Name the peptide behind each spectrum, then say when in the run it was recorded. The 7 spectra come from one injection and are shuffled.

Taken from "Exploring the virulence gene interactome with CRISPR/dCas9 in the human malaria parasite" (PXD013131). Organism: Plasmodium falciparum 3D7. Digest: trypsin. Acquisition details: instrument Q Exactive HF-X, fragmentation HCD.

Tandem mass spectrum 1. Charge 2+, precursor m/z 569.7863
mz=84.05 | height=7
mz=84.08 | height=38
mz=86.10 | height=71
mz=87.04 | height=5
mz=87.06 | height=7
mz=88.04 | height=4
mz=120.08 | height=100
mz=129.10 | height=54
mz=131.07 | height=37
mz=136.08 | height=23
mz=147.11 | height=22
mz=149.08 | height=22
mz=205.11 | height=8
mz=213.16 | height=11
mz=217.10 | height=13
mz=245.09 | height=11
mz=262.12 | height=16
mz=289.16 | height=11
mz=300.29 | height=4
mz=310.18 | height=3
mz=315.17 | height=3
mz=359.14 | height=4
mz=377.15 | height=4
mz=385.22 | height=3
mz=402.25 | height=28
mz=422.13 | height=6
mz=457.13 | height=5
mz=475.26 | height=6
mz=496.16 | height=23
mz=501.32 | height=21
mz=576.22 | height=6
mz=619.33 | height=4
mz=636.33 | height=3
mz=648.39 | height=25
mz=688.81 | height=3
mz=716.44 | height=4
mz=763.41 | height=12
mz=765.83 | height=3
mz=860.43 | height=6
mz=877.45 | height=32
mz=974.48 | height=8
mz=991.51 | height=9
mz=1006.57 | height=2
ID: FNNDFVLNR, very strong, 99%
Marked peaks:
mz=84.05 | height=7 | assignment=none
mz=84.08 | height=38 | assignment=none
mz=86.10 | height=71 | assignment=Imm-L/I
mz=87.04 | height=5 | assignment=none
mz=87.06 | height=7 | assignment=Imm-N
mz=88.04 | height=4 | assignment=Imm-D
mz=120.08 | height=100 | assignment=Imm-F
mz=129.10 | height=54 | assignment=none
mz=131.07 | height=37 | assignment=none
mz=136.08 | height=23 | assignment=none
mz=147.11 | height=22 | assignment=none
mz=149.08 | height=22 | assignment=none
mz=205.11 | height=8 | assignment=none
mz=213.16 | height=11 | assignment=int VL
mz=217.10 | height=13 | assignment=none
mz=245.09 | height=11 | assignment=b2-17
mz=262.12 | height=16 | assignment=b2
mz=289.16 | height=11 | assignment=y2
mz=300.29 | height=4 | assignment=none
mz=310.18 | height=3 | assignment=none
mz=315.17 | height=3 | assignment=none
mz=359.14 | height=4 | assignment=b3-17
mz=377.15 | height=4 | assignment=int NDF
mz=385.22 | height=3 | assignment=y3-17
mz=402.25 | height=28 | assignment=y3
mz=422.13 | height=6 | assignment=none
mz=457.13 | height=5 | assignment=none
mz=475.26 | height=6 | assignment=int DFVL
mz=496.16 | height=23 | assignment=none
mz=501.32 | height=21 | assignment=y4
mz=576.22 | height=6 | assignment=none
mz=619.33 | height=4 | assignment=none
mz=636.33 | height=3 | assignment=none
mz=648.39 | height=25 | assignment=y5
mz=688.81 | height=3 | assignment=none
mz=716.44 | height=4 | assignment=none
mz=763.41 | height=12 | assignment=y6
mz=765.83 | height=3 | assignment=none
mz=860.43 | height=6 | assignment=y7-17
mz=877.45 | height=32 | assignment=y7
mz=974.48 | height=8 | assignment=y8-17
mz=991.51 | height=9 | assignment=y8
mz=1006.57 | height=2 | assignment=none
tR = 51.2 min

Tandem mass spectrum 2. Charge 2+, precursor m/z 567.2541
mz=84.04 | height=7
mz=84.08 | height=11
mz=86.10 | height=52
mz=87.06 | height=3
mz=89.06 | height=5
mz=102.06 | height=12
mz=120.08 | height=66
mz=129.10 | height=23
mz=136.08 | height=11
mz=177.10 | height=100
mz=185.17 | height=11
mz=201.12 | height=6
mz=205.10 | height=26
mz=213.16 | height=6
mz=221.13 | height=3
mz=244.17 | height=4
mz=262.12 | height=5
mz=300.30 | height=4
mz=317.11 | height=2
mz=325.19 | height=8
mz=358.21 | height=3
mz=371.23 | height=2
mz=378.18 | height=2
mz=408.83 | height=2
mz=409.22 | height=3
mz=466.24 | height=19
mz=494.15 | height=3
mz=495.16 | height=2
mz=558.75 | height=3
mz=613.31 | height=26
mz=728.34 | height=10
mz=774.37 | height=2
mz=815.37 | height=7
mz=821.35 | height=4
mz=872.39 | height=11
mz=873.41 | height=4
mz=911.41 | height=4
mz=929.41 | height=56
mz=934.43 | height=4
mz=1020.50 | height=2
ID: GFGGSDFGSFR, very strong, 99%
Marked peaks:
mz=84.04 | height=7 | assignment=none
mz=84.08 | height=11 | assignment=none
mz=86.10 | height=52 | assignment=none
mz=87.06 | height=3 | assignment=none
mz=89.06 | height=5 | assignment=none
mz=102.06 | height=12 | assignment=none
mz=120.08 | height=66 | assignment=Imm-F
mz=129.10 | height=23 | assignment=none
mz=136.08 | height=11 | assignment=none
mz=177.10 | height=100 | assignment=a2
mz=185.17 | height=11 | assignment=none
mz=201.12 | height=6 | assignment=none
mz=205.10 | height=26 | assignment=b2
mz=213.16 | height=6 | assignment=none
mz=221.13 | height=3 | assignment=none
mz=244.17 | height=4 | assignment=none
mz=262.12 | height=5 | assignment=b3
mz=300.30 | height=4 | assignment=none
mz=317.11 | height=2 | assignment=int GGSD
mz=325.19 | height=8 | assignment=none
mz=358.21 | height=3 | assignment=none
mz=371.23 | height=2 | assignment=none
mz=378.18 | height=2 | assignment=none
mz=408.83 | height=2 | assignment=none
mz=409.22 | height=3 | assignment=y3
mz=466.24 | height=19 | assignment=y4
mz=494.15 | height=3 | assignment=none
mz=495.16 | height=2 | assignment=none
mz=558.75 | height=3 | assignment=none
mz=613.31 | height=26 | assignment=y5
mz=728.34 | height=10 | assignment=y6
mz=774.37 | height=2 | assignment=none
mz=815.37 | height=7 | assignment=y7
mz=821.35 | height=4 | assignment=none
mz=872.39 | height=11 | assignment=y8
mz=873.41 | height=4 | assignment=none
mz=911.41 | height=4 | assignment=y9-18
mz=929.41 | height=56 | assignment=y9
mz=934.43 | height=4 | assignment=none
mz=1020.50 | height=2 | assignment=none
tR = 55.2 min

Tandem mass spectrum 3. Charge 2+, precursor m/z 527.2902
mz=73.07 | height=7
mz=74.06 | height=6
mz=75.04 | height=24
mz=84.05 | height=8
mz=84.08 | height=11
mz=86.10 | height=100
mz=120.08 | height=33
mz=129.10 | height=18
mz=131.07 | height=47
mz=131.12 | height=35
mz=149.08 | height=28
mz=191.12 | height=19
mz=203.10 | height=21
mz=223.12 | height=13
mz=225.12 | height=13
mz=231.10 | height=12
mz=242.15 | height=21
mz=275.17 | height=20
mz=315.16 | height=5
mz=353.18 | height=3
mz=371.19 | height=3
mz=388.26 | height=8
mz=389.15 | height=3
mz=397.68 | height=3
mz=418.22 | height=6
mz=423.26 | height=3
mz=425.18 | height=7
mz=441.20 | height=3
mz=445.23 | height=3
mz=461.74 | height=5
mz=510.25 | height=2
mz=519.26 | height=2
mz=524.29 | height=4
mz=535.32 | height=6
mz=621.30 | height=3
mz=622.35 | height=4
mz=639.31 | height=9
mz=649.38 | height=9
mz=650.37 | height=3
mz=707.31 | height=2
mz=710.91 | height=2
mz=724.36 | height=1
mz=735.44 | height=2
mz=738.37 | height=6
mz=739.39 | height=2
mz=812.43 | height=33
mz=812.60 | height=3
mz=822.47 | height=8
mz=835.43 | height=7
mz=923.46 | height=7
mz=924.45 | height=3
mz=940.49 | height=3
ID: LQYNFIGAK, very strong, 99%
Marked peaks:
mz=73.07 | height=7 | assignment=none
mz=74.06 | height=6 | assignment=none
mz=75.04 | height=24 | assignment=none
mz=84.05 | height=8 | assignment=Imm-Q-17
mz=84.08 | height=11 | assignment=Imm-K-17
mz=86.10 | height=100 | assignment=Imm-L/I
mz=120.08 | height=33 | assignment=Imm-F
mz=129.10 | height=18 | assignment=y1-18
mz=131.07 | height=47 | assignment=none
mz=131.12 | height=35 | assignment=none
mz=149.08 | height=28 | assignment=none
mz=191.12 | height=19 | assignment=none
mz=203.10 | height=21 | assignment=none
mz=223.12 | height=13 | assignment=none
mz=225.12 | height=13 | assignment=b2-17
mz=231.10 | height=12 | assignment=none
mz=242.15 | height=21 | assignment=b2
mz=275.17 | height=20 | assignment=y3
mz=315.16 | height=5 | assignment=none
mz=353.18 | height=3 | assignment=none
mz=371.19 | height=3 | assignment=none
mz=388.26 | height=8 | assignment=y4
mz=389.15 | height=3 | assignment=none
mz=397.68 | height=3 | assignment=none
mz=418.22 | height=6 | assignment=none
mz=423.26 | height=3 | assignment=none
mz=425.18 | height=7 | assignment=int YNF
mz=441.20 | height=3 | assignment=none
mz=445.23 | height=3 | assignment=none
mz=461.74 | height=5 | assignment=none
mz=510.25 | height=2 | assignment=none
mz=519.26 | height=2 | assignment=none
mz=524.29 | height=4 | assignment=none
mz=535.32 | height=6 | assignment=y5
mz=621.30 | height=3 | assignment=none
mz=622.35 | height=4 | assignment=none
mz=639.31 | height=9 | assignment=none
mz=649.38 | height=9 | assignment=none
mz=650.37 | height=3 | assignment=none
mz=707.31 | height=2 | assignment=none
mz=710.91 | height=2 | assignment=none
mz=724.36 | height=1 | assignment=none
mz=735.44 | height=2 | assignment=none
mz=738.37 | height=6 | assignment=none
mz=739.39 | height=2 | assignment=none
mz=812.43 | height=33 | assignment=y7
mz=812.60 | height=3 | assignment=none
mz=822.47 | height=8 | assignment=none
mz=835.43 | height=7 | assignment=none
mz=923.46 | height=7 | assignment=y8-17
mz=924.45 | height=3 | assignment=none
mz=940.49 | height=3 | assignment=y8
tR = 50.9 min

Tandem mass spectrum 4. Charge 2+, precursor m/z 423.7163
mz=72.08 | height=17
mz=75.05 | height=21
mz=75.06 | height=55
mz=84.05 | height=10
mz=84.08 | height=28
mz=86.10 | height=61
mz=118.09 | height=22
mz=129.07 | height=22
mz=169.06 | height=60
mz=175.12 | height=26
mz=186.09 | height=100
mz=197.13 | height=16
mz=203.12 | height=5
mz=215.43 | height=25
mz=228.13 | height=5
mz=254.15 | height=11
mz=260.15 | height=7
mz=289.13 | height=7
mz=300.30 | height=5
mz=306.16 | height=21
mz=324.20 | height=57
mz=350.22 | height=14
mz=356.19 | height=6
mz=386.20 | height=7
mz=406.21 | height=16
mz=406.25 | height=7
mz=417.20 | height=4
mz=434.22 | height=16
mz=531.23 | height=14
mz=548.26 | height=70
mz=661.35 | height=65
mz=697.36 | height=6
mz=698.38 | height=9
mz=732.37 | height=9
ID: GQINQMR, very strong, 98%
Marked peaks:
mz=72.08 | height=17 | assignment=none
mz=75.05 | height=21 | assignment=none
mz=75.06 | height=55 | assignment=none
mz=84.05 | height=10 | assignment=Imm-Q-17
mz=84.08 | height=28 | assignment=none
mz=86.10 | height=61 | assignment=Imm-L/I
mz=118.09 | height=22 | assignment=none
mz=129.07 | height=22 | assignment=none
mz=169.06 | height=60 | assignment=b2-17
mz=175.12 | height=26 | assignment=y1
mz=186.09 | height=100 | assignment=b2
mz=197.13 | height=16 | assignment=none
mz=203.12 | height=5 | assignment=none
mz=215.43 | height=25 | assignment=none
mz=228.13 | height=5 | assignment=int IN
mz=254.15 | height=11 | assignment=none
mz=260.15 | height=7 | assignment=none
mz=289.13 | height=7 | assignment=y2-17
mz=300.30 | height=5 | assignment=none
mz=306.16 | height=21 | assignment=y2
mz=324.20 | height=57 | assignment=none
mz=350.22 | height=14 | assignment=none
mz=356.19 | height=6 | assignment=int QIN
mz=386.20 | height=7 | assignment=none
mz=406.21 | height=16 | assignment=none
mz=406.25 | height=7 | assignment=none
mz=417.20 | height=4 | assignment=none
mz=434.22 | height=16 | assignment=y3
mz=531.23 | height=14 | assignment=y4-17
mz=548.26 | height=70 | assignment=y4
mz=661.35 | height=65 | assignment=y5
mz=697.36 | height=6 | assignment=none
mz=698.38 | height=9 | assignment=none
mz=732.37 | height=9 | assignment=none
tR = 20.9 min

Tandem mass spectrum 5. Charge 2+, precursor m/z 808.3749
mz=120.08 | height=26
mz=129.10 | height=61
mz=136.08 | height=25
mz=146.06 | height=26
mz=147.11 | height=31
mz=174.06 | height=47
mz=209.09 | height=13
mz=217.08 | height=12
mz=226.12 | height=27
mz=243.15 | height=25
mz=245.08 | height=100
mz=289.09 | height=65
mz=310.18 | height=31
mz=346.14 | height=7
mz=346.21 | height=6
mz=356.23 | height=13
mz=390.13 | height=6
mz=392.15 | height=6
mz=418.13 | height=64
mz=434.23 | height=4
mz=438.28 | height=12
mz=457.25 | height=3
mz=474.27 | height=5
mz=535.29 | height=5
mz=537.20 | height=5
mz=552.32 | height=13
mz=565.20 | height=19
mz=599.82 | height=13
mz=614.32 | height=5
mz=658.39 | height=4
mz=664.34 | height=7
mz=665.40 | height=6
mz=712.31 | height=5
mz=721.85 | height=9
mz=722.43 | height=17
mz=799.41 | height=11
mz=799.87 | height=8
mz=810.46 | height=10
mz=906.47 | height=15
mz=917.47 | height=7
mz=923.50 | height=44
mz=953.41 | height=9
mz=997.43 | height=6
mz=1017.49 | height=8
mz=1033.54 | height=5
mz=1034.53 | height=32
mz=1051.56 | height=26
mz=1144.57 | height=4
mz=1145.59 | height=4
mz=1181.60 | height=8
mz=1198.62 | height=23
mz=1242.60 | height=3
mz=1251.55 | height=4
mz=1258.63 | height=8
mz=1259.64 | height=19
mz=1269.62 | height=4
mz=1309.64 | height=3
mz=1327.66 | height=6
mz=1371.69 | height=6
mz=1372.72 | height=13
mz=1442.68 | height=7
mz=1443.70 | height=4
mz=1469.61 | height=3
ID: [Acetyl]-MDEFQNSGLNKYK, very strong, 99%
Marked peaks:
mz=120.08 | height=26 | assignment=Imm-F
mz=129.10 | height=61 | assignment=y1-18
mz=136.08 | height=25 | assignment=Imm-Y
mz=146.06 | height=26 | assignment=a1
mz=147.11 | height=31 | assignment=y1
mz=174.06 | height=47 | assignment=b1
mz=209.09 | height=13 | assignment=none
mz=217.08 | height=12 | assignment=int DE-28
mz=226.12 | height=27 | assignment=none
mz=243.15 | height=25 | assignment=int NK
mz=245.08 | height=100 | assignment=int DE
mz=289.09 | height=65 | assignment=b2
mz=310.18 | height=31 | assignment=y2
mz=346.14 | height=7 | assignment=none
mz=346.21 | height=6 | assignment=none
mz=356.23 | height=13 | assignment=int LNK
mz=390.13 | height=6 | assignment=a3
mz=392.15 | height=6 | assignment=int DEF
mz=418.13 | height=64 | assignment=b3
mz=434.23 | height=4 | assignment=none
mz=438.28 | height=12 | assignment=y3
mz=457.25 | height=3 | assignment=none
mz=474.27 | height=5 | assignment=none
mz=535.29 | height=5 | assignment=y4-17
mz=537.20 | height=5 | assignment=a4
mz=552.32 | height=13 | assignment=y4
mz=565.20 | height=19 | assignment=b4
mz=599.82 | height=13 | assignment=y10^2+
mz=614.32 | height=5 | assignment=none
mz=658.39 | height=4 | assignment=none
mz=664.34 | height=7 | assignment=y11^2+
mz=665.40 | height=6 | assignment=y5
mz=712.31 | height=5 | assignment=none
mz=721.85 | height=9 | assignment=y12^2+
mz=722.43 | height=17 | assignment=y6
mz=799.41 | height=11 | assignment=none
mz=799.87 | height=8 | assignment=precursor-17^2+
mz=810.46 | height=10 | assignment=none
mz=906.47 | height=15 | assignment=y8-17
mz=917.47 | height=7 | assignment=none
mz=923.50 | height=44 | assignment=y8
mz=953.41 | height=9 | assignment=none
mz=997.43 | height=6 | assignment=none
mz=1017.49 | height=8 | assignment=none
mz=1033.54 | height=5 | assignment=y9-18
mz=1034.53 | height=32 | assignment=y9-17
mz=1051.56 | height=26 | assignment=y9
mz=1144.57 | height=4 | assignment=none
mz=1145.59 | height=4 | assignment=none
mz=1181.60 | height=8 | assignment=y10-17
mz=1198.62 | height=23 | assignment=y10
mz=1242.60 | height=3 | assignment=none
mz=1251.55 | height=4 | assignment=none
mz=1258.63 | height=8 | assignment=none
mz=1259.64 | height=19 | assignment=none
mz=1269.62 | height=4 | assignment=none
mz=1309.64 | height=3 | assignment=none
mz=1327.66 | height=6 | assignment=y11
mz=1371.69 | height=6 | assignment=none
mz=1372.72 | height=13 | assignment=none
mz=1442.68 | height=7 | assignment=none
mz=1443.70 | height=4 | assignment=none
mz=1469.61 | height=3 | assignment=none
tR = 58.2 min

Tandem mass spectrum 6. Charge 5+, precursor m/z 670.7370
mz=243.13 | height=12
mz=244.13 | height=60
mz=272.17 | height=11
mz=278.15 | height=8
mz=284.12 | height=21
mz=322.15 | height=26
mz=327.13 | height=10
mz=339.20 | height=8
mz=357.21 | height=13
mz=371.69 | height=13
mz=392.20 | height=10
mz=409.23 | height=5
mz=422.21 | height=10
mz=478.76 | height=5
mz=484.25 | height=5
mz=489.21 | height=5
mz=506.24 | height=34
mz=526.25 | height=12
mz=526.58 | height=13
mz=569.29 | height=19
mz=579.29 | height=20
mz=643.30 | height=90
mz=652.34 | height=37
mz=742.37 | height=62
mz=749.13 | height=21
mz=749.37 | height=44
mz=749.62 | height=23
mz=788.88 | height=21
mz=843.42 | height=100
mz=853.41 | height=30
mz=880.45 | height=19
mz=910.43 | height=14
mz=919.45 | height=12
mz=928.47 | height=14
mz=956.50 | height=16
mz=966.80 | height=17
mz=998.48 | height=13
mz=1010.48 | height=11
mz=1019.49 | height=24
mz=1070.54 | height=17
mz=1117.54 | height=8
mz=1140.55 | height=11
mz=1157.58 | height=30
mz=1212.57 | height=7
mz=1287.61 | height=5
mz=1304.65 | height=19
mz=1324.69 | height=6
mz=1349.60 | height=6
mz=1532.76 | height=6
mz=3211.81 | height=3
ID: IDKPDAASEDELRQHLNLFSNITVHNNMK, very strong, 99%
Marked peaks:
mz=243.13 | height=12 | assignment=int EL
mz=244.13 | height=60 | assignment=int DK
mz=272.17 | height=11 | assignment=none
mz=278.15 | height=8 | assignment=y2
mz=284.12 | height=21 | assignment=int PDA
mz=322.15 | height=26 | assignment=y5^2+
mz=327.13 | height=10 | assignment=none
mz=339.20 | height=8 | assignment=b3-18
mz=357.21 | height=13 | assignment=b3
mz=371.69 | height=13 | assignment=y6^2+
mz=392.20 | height=10 | assignment=y3
mz=409.23 | height=5 | assignment=none
mz=422.21 | height=10 | assignment=y7^2+
mz=478.76 | height=5 | assignment=y8^2+
mz=484.25 | height=5 | assignment=none
mz=489.21 | height=5 | assignment=y4-17
mz=506.24 | height=34 | assignment=y4
mz=526.25 | height=12 | assignment=none
mz=526.58 | height=13 | assignment=none
mz=569.29 | height=19 | assignment=b5
mz=579.29 | height=20 | assignment=y10^2+
mz=643.30 | height=90 | assignment=y5
mz=652.34 | height=37 | assignment=none
mz=742.37 | height=62 | assignment=y6
mz=749.13 | height=21 | assignment=none
mz=749.37 | height=44 | assignment=none
mz=749.62 | height=23 | assignment=none
mz=788.88 | height=21 | assignment=none
mz=843.42 | height=100 | assignment=y7
mz=853.41 | height=30 | assignment=b15^2+
mz=880.45 | height=19 | assignment=y22^3+
mz=910.43 | height=14 | assignment=b9-17
mz=919.45 | height=12 | assignment=none
mz=928.47 | height=14 | assignment=none
mz=956.50 | height=16 | assignment=y8
mz=966.80 | height=17 | assignment=none
mz=998.48 | height=13 | assignment=y26^3+
mz=1010.48 | height=11 | assignment=none
mz=1019.49 | height=24 | assignment=none
mz=1070.54 | height=17 | assignment=y9
mz=1117.54 | height=8 | assignment=none
mz=1140.55 | height=11 | assignment=b20^2+
mz=1157.58 | height=30 | assignment=y10
mz=1212.57 | height=7 | assignment=none
mz=1287.61 | height=5 | assignment=y11-17
mz=1304.65 | height=19 | assignment=y11
mz=1324.69 | height=6 | assignment=none
mz=1349.60 | height=6 | assignment=none
mz=1532.76 | height=6 | assignment=none
mz=3211.81 | height=3 | assignment=none
tR = 61.0 min

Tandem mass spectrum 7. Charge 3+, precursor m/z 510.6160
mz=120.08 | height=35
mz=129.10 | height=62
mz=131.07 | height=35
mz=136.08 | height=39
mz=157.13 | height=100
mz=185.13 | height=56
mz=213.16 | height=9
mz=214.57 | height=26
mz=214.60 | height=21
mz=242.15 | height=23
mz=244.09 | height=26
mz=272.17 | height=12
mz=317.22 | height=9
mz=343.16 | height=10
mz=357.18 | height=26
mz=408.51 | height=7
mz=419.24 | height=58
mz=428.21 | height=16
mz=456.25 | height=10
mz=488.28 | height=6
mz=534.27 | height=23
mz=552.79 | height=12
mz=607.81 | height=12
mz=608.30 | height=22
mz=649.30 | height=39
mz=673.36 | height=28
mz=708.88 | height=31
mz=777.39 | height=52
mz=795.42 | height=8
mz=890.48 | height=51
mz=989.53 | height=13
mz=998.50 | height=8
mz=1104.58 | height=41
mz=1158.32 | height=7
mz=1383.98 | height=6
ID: IALQDVIKDDFPR, very strong, 99%
Marked peaks:
mz=120.08 | height=35 | assignment=Imm-F
mz=129.10 | height=62 | assignment=none
mz=131.07 | height=35 | assignment=none
mz=136.08 | height=39 | assignment=none
mz=157.13 | height=100 | assignment=a2
mz=185.13 | height=56 | assignment=b2
mz=213.16 | height=9 | assignment=int VI
mz=214.57 | height=26 | assignment=none
mz=214.60 | height=21 | assignment=none
mz=242.15 | height=23 | assignment=int LQ
mz=244.09 | height=26 | assignment=int QD
mz=272.17 | height=12 | assignment=y2
mz=317.22 | height=9 | assignment=none
mz=343.16 | height=10 | assignment=int QDV
mz=357.18 | height=26 | assignment=int LQD
mz=408.51 | height=7 | assignment=none
mz=419.24 | height=58 | assignment=y3
mz=428.21 | height=16 | assignment=int ALQD
mz=456.25 | height=10 | assignment=int LQDV
mz=488.28 | height=6 | assignment=none
mz=534.27 | height=23 | assignment=y4
mz=552.79 | height=12 | assignment=y9^2+
mz=607.81 | height=12 | assignment=y10-18^2+
mz=608.30 | height=22 | assignment=y10-17^2+
mz=649.30 | height=39 | assignment=y5
mz=673.36 | height=28 | assignment=y11^2+
mz=708.88 | height=31 | assignment=y12^2+
mz=777.39 | height=52 | assignment=y6
mz=795.42 | height=8 | assignment=none
mz=890.48 | height=51 | assignment=y7
mz=989.53 | height=13 | assignment=y8
mz=998.50 | height=8 | assignment=none
mz=1104.58 | height=41 | assignment=y9
mz=1158.32 | height=7 | assignment=none
mz=1383.98 | height=6 | assignment=none
tR = 69.6 min